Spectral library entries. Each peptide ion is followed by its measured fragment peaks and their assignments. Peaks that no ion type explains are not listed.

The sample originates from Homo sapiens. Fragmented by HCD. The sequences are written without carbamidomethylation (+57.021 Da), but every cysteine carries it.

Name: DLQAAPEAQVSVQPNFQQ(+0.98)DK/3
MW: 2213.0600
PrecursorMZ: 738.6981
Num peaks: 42
147.113 4 y1
159.113 9 VS-CO internal
187.109 7 VS internal
200.104 11 QA internal
201.124 43 a2
227.104 13 PE internal
228.135 9 QV internal
229.119 23 b2
242.151 10 LQ internal
258.109 13 QQ(+0.98) internal
262.141 7 y2
298.141 19 APE internal
315.166 7 QVS internal
339.168 4 b3-H2O
357.178 31 b3
373.175 4 y3-H2O
391.184 4 y3
410.205 4 b4-H2O
426.200 28 PEAQ internal
428.215 37 b4
471.261 7 a5
481.243 7 b5-H2O
482.228 7 b5-NH3
499.253 57 b5
519.244 7 y4
525.270 23 PEAQV internal
596.308 8 b6
612.302 8 PEAQVS internal
666.314 7 y5
731.304 4 PNFQQ(+0.98)D internal
780.357 6 y6
796.386 6 b8
858.419 6 y15 2+
877.411 100 y7
924.442 9 b9
987.459 10 y8-H2O
988.446 27 y8-NH3
1005.471 16 y8
1092.534 4 b11-H2O
1104.531 8 y9
1191.573 17 y10
1290.643 4 y11
How sure: 95%

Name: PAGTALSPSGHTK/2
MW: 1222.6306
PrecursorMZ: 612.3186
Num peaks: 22
110.071 100 H immonium
129.102 54 y1-H2O
130.086 14 y1-NH3
141.102 46 a2
147.112 12 y1
169.096 55 b2
201.123 13 LS internal
226.118 35 b3
230.150 12 y2-H2O
248.159 61 y2
309.154 19 b4-H2O
327.166 13 b4
379.170 11 PSGH internal
380.189 35 b5-H2O
608.311 32 y6-H2O
626.324 97 y6
695.344 17 y7-H2O
713.355 74 y7
826.449 33 y8
897.464 32 y9
1055.548 43 y11
1126.567 13 y12
How sure: 99%

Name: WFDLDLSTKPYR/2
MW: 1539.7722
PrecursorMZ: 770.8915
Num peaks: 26
120.081 7 F immonium
159.091 55 W immonium
175.118 19 y1
201.123 4 LS internal
306.159 70 a2
334.153 17 b2
344.143 8 DLD internal
432.747 6 y7 2+
435.234 72 y3
449.181 42 b3
457.231 5 DLDL internal
491.209 9 FDLD internal
546.803 18 y9 2+
563.329 17 y4
604.318 28 y10 2+
664.377 32 y5
677.298 5 b5
677.853 18 y11 2+
678.357 20 y11 2+ isotope
751.410 74 y6
762.375 53 parent-NH3 2+
864.491 66 y7
979.514 81 y8
1092.601 39 y9
1207.629 100 y10
1354.701 32 y11
How sure: 99%

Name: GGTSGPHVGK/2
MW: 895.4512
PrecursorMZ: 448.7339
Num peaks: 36
115.050 7 b2
129.103 22 y1-H2O
130.087 9 y1-NH3
147.113 15 y1
186.124 11 y2-H2O
188.103 11 a3
198.088 19 b3-H2O
204.135 81 y2
216.098 26 b3
235.120 12 PH internal
269.161 7 y5 2+
285.120 23 b4-H2O
292.141 9 GPH internal
297.672 9 y6 2+
303.203 41 y3
341.189 30 y7 2+
342.141 10 b5-H2O
379.173 7 SGPH internal
382.706 54 y8-H2O 2+
391.209 12 GPHV internal
391.712 32 y8 2+
411.217 15 y9-H2O 2+
420.222 13 y9 2+
439.728 89 parent-H2O 2+
440.222 38 parent-NH3 2+
537.316 55 y5
576.254 15 b7-H2O
594.267 9 b7
594.339 90 y6
663.356 6 y7-H2O
665.336 13 a8
675.323 20 b8-H2O
681.368 100 y7
693.334 21 b8
750.354 10 b9
782.416 14 y8
How sure: 99%

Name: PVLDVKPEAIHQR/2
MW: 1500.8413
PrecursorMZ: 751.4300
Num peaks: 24
169.134 20 a2
175.119 3 y1
197.128 15 b2
228.172 3 VK internal
303.177 4 y2
310.213 6 b3
328.186 7 VLD internal
411.222 3 PEAI internal
425.239 31 b4
425.730 14 y7 2+
426.236 18 KPEA internal
440.236 12 y3
489.777 4 y8 2+
524.309 10 b5
539.312 8 y9 2+
553.319 4 y4
624.359 19 y5
653.364 15 y11 2+
753.408 7 y6
850.450 100 y7
978.547 35 y8
1077.623 23 y9
1192.637 10 y10
1305.740 4 y11
How sure: 99%